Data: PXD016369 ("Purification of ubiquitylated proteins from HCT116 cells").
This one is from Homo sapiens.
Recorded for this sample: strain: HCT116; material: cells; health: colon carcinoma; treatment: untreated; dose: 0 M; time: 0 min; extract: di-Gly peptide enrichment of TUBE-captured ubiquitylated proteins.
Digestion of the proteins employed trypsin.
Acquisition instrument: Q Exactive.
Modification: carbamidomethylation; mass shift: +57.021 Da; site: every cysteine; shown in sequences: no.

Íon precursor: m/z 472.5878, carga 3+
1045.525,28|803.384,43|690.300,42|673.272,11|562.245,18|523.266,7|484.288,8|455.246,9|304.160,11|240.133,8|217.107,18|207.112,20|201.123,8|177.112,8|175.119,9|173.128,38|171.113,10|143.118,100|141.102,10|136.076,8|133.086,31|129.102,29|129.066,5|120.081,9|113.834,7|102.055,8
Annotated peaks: 175.12 = y1; 304.16 = y2; 217.11 = y3 2+; 562.25 = y4; 690.30 = y5; 803.38 = y6; 1045.53 = y7; 523.27 = y7 2+; 171.11 = b2; 673.27 = y5-NH3; 240.13 = b3-H2O; 143.12 = a2; 173.13 = internal IS-CO; 201.12 = internal IS; 484.29 = internal K[GG]LQ; 102.06 = imm(E)
Interpretation: GISIK[GG]LQEEER [almost certain, 99%]
PTMs: a diglycine remnant of ubiquitin on K5 | Elemental formula: C59H102N18O22 | Calculated mass: 1414.7416 Da | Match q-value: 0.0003 | Order not fixed by the main ion series: G1-I2, S3-I4